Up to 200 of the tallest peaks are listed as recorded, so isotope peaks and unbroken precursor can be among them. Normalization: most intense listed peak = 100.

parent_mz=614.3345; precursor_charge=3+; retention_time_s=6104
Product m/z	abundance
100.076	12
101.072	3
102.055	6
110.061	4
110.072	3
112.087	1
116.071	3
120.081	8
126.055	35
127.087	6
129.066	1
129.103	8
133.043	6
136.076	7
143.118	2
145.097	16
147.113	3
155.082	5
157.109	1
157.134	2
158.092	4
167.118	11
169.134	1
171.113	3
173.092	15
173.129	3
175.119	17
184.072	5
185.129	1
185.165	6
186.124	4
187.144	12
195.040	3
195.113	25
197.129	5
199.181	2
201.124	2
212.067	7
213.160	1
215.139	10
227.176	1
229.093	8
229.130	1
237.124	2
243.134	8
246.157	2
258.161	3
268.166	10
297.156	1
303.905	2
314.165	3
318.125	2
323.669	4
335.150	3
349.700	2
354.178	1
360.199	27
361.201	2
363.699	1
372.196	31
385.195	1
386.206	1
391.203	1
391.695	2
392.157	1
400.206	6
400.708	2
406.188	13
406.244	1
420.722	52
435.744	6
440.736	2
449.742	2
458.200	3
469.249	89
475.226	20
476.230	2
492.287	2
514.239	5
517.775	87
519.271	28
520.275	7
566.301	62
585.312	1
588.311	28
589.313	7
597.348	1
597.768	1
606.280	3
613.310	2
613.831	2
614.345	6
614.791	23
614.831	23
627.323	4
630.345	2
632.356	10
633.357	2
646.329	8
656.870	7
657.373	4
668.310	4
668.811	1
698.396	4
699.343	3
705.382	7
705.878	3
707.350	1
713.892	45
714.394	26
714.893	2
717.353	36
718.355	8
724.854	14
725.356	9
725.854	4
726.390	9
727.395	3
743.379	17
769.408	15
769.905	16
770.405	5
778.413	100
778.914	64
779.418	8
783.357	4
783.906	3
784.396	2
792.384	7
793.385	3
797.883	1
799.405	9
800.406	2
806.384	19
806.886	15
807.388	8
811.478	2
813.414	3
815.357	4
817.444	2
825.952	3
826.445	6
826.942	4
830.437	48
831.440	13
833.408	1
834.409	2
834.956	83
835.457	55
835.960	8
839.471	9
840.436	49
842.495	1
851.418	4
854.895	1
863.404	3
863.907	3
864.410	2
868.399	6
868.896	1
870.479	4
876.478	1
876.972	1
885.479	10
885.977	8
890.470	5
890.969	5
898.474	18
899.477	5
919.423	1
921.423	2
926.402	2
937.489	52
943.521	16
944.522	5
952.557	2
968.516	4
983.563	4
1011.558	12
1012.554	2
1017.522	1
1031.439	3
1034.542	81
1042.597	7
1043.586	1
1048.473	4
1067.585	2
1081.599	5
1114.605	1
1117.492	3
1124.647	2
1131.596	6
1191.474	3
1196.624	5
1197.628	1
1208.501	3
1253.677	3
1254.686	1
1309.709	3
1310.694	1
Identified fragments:
mz,ion
175.119,y(1) +R
246.157,y(2) +A
360.199,y(3) +N
475.226,y(4) +D
588.311,y(5) +I
717.353,y(6) +E
830.437,y(7) +L
943.521,y(8) +I
1042.597,y(9) +V
656.870,y(11) 2+ +NR
713.892,y(12) 2+ +N
778.413,y(13) 2+ +E
834.956,y(14) 2+ +I
885.479,y(15) 2+ +T
173.092,b(2) +AT
799.405,b(7)
400.206,b(7) 2+
898.474,b(8) +V
449.742,b(8) 2+
1011.558,b(9) +I
1124.647,b(10) +L
1253.677,b(11) +E
157.109,y(1)-H2O
158.092,y(1)-NH3
229.130,y(2)-NH3
458.200,y(4)-NH3
699.343,y(6)-H2O
813.414,y(7)-NH3
705.382,y(12)-NH3 2+
769.408,y(13)-H2O 2+
769.905,y(13)-NH3 2+
825.952,y(14)-H2O 2+
826.445,y(14)-NH3 2+
876.478,y(15)-H2O 2+
155.082,b(2)-H2O
268.166,b(3)-H2O
391.203,b(7)-H2O 2+
391.695,b(7)-NH3 2+
440.736,b(8)-H2O 2+
145.097,a(2)
870.479,a(8)
983.563,a(9)
385.195,internal NNR
514.239,internal ENNR
102.055,E immonium
112.087,R-NH3 immonium
361.201,y(3) isotope
400.708,b(7) 2+ isotope
476.230,y(4) isotope
589.313,y(5) isotope
657.373,y(11) 2+ isotope
705.878,y(12)-NH3 2+ isotope
714.394,y(12) 2+ isotope
714.893,y(12) 2+ 2nd isotope
718.355,y(6) isotope
770.405,y(13)-NH3 2+ isotope
778.914,y(13) 2+ isotope
779.418,y(13) 2+ 2nd isotope
800.406,b(7) isotope
826.942,y(14)-NH3 2+ isotope
831.440,y(7) isotope
835.457,y(14) 2+ isotope
835.960,y(14) 2+ 2nd isotope
876.972,y(15)-H2O 2+ isotope
885.977,y(15) 2+ isotope
899.477,b(8) isotope
944.522,y(8) isotope
1012.554,b(9) isotope
1254.686,b(11) isotope
Shortlist:
1. ATIENNRVILEIDNAR (secure)
Molecular formula: C77H133N25O27
Error: +0.8 ppm
Bonds covered: 14 of 15
Protein: Keratin, type I cytoskeletal 13 (KRT13, P13646)
Location: 169-184
Neutral mass: 1839.982 Da
Residues the ladder does not order: N6-R7

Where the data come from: In terms of species, the sample is from Homo sapiens. Fragmentation = HCD.